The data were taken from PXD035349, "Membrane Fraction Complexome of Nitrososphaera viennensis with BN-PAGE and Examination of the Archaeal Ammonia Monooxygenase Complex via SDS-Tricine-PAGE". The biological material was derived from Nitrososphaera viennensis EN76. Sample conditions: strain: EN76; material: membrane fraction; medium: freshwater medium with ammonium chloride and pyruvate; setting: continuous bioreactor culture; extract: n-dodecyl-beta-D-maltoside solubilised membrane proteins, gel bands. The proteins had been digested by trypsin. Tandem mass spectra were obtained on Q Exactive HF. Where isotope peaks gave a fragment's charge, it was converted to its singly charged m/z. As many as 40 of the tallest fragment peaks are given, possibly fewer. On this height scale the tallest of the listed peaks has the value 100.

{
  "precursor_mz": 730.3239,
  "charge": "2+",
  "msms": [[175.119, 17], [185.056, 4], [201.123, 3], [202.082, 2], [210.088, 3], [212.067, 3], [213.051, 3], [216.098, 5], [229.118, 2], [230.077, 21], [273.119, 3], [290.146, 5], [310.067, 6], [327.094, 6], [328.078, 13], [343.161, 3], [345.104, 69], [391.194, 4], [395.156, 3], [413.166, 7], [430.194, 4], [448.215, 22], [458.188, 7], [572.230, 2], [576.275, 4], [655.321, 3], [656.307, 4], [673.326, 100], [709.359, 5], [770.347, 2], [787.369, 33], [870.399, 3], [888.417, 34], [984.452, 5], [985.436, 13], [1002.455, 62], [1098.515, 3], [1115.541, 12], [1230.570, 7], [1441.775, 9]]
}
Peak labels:
175.119 → y1+ +R
290.146 → y2+ +D
391.194 → y3+ +T
448.215 → y4+ +G
576.275 → y5+ +Q
673.326 → y6+ +P
787.369 → y7+ +N
888.417 → y8+ +T
1002.455 → y9+ +N
1115.541 → y10+ +L
1230.570 → y11+ +D
230.077 → b2+ +DN
345.104 → b3+ +D
458.188 → b4+ +L
572.230 → b5+ +N
273.119 → y2-NH3+
655.321 → y6-H2O+
770.347 → y7-NH3+
870.399 → y8-H2O+
984.452 → y9-H2O+
985.436 → y9-NH3+
1098.515 → y10-NH3+
212.067 → b2-H2O+
213.051 → b2-NH3+
327.094 → b3-H2O+
328.078 → b3-NH3+
202.082 → a2+
430.194 → a4+
201.123 → internal DL-CO
216.098 → internal NT
229.118 → internal DL
343.161 → internal NDL
Top hit: DNDLNTNPQGTDR (99%)
Modifications: none | Formula: C56H90N20O26 | Calculated monoisotopic mass: 1458.6335 Da | Share of listed intensity explained: 92% | Bonds covered: 11 of 12 | Source protein: Uncharacterized protein (NVIE_016740, A0A060HS03) | Location: 855-867 | Precursor neutral mass: 1458.633 Da | Cleavage: one end was not made by the enzyme